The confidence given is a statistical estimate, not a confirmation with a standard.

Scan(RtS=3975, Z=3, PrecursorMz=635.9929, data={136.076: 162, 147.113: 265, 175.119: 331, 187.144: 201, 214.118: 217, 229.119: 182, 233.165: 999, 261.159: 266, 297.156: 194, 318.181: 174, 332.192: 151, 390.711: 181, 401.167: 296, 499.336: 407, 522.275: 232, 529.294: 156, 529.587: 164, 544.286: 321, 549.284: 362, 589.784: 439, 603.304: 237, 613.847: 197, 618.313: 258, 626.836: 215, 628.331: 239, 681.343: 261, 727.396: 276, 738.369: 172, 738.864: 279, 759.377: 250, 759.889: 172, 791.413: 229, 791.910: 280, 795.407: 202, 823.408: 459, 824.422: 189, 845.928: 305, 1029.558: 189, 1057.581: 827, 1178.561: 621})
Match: FLGAAGNAM(ox)PTSC(cam)IPVKR (90%)
Formula: C82H136N24O24S2 | Theoretical neutral mass: 1904.9601 Da | Bonds covered: 6 of 17 | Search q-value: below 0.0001 | Source protein: UMOD/GP2/OIT3-like D8C domain-containing protein (NEMVEDRAFT_v1g239786, A7RPI5) | Observed mass: 1904.957 Da
Labelled peaks:
175.12 → y1 +R
499.34 → y4 +PVK
1057.58 → y9
529.29 → y9^2
759.38 → y14^2
823.41 → y16^2 +GA
261.16 → b2 +FL
318.18 → b3 +G
791.41 → y16-64^2
233.17 → a2
791.91 → y16-64^2 M+1

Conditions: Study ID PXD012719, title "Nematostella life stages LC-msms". Organism of origin: Nematostella vectensis. Digestion protease: trypsin. Instrument used: Q Exactive. Fragmentation used: HCD.